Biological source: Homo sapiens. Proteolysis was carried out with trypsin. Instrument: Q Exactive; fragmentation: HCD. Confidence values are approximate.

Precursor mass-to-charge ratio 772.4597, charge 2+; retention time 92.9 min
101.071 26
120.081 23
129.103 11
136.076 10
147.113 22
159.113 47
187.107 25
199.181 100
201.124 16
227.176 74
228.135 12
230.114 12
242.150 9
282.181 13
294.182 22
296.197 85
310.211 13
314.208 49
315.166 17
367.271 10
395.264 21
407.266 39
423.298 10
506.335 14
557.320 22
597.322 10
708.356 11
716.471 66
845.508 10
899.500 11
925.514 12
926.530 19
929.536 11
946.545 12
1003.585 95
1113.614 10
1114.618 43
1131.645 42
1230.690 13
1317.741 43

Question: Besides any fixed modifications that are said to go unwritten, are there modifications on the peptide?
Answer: No, none to report.

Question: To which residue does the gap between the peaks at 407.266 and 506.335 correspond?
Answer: Peak-to-peak difference 99.069; matches valine (V), residue mass 99.068.

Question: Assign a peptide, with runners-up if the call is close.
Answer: {"ILSVQGTEPLVLFK": "99%"}

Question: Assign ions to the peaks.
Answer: 101.071 [immonium Q] | 120.081 [immonium F] | 129.103 [y1-H2O] | 147.113 [y1] | 159.113 [int(SV-CO)] | 187.107 [int(SV)] | 199.181 [a2] | 201.124 [int(LS)] | 227.176 [b2] | 228.135 [int(VQ)] | 294.182 [y2] | 296.197 [b3-H2O] | 310.211 [int(PLV)] | 314.208 [b3] | 315.166 [int(SVQ)] | 395.264 [b4-H2O] | 407.266 [y3] | 423.298 [int(PLVL)] | 506.335 [y4] | 557.320 [y10-H2O^2] | 716.471 [y6] | 845.508 [y7] | 929.536 [y8-NH3] | 1003.585 [y9] | 1114.618 [y10-NH3] | 1131.645 [y10] | 1317.741 [y12]

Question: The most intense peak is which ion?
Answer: The annotation at m/z 199.181 is a2, which stands for the first 2 residues (IL), charge 1+, minus CO.